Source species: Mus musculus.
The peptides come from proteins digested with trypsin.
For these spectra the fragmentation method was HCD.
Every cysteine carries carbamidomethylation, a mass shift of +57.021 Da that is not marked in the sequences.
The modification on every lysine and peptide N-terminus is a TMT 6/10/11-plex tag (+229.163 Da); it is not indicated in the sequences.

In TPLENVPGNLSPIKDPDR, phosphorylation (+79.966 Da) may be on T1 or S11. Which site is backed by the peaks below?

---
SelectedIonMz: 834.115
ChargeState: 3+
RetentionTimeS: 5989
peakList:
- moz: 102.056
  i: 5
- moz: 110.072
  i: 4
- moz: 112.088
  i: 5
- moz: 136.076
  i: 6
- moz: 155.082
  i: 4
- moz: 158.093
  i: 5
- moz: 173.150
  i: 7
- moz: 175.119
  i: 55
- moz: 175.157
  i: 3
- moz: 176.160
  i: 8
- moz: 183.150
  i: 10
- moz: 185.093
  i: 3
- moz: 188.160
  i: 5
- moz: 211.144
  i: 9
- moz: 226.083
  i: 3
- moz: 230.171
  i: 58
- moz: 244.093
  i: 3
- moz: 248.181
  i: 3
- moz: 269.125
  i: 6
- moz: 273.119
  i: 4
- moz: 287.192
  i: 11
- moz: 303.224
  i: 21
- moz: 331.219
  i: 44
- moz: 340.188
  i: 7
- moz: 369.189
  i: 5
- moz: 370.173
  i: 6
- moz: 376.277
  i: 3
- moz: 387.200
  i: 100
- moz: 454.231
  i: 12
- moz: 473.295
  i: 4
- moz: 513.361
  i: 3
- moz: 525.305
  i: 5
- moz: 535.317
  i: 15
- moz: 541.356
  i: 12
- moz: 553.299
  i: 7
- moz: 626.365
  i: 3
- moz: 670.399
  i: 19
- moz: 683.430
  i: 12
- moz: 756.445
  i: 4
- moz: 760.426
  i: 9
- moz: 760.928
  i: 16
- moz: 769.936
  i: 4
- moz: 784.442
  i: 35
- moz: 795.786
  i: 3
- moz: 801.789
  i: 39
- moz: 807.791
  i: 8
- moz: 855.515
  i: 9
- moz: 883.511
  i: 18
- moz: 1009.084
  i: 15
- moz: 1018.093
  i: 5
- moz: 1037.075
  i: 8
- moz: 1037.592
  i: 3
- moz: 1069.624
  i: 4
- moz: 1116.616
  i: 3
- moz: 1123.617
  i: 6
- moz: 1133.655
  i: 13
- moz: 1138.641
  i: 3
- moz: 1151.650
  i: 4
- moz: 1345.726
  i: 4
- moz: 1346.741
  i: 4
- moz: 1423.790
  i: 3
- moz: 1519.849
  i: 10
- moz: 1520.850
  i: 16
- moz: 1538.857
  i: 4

S11 fits b1 at 331.219, b4 at 670.399 and b5 at 784.442; the alternative, T1, fails to. Assigned site S11: TPLENVPGNLS(+79.97)PIKDPDR.

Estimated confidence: 99%
Fragment matches:
* 102.06 = imm(E)
* 112.09 = imm(R-17)
* 155.08 = internal PG
* 158.09 = y1-17
* 175.12 = y1
* 183.15 = internal PL-28
* 211.14 = internal PL
* 226.08 = internal EN-18
* 230.17 = tag ion
* 244.09 = internal EN
* 269.13 = internal PGN
* 273.12 = y2-17
* 303.22 = a1
* 331.22 = b1
* 340.19 = internal PLE
* 369.19 = y3-18
* 370.17 = y3-17
* 387.20 = y3
* 454.23 = internal PLEN
* 473.30 = internal KD
* 513.36 = a3
* 535.32 = y7^2
* 541.36 = b3
* 553.30 = internal PLENV
* 626.37 = y9-98^2
* 670.40 = b4
* 683.43 = internal PIKD
* 756.45 = a5
* 760.43 = y12-98^2
* 760.93 = y12-98^2 iso1
* 784.44 = b5
* 855.52 = a6
* 883.51 = b6
* 1037.59 = b8
* 1069.62 = y7
* 1138.64 = y8-98
* 1519.85 = y12-98
* 1520.85 = y12-98 iso1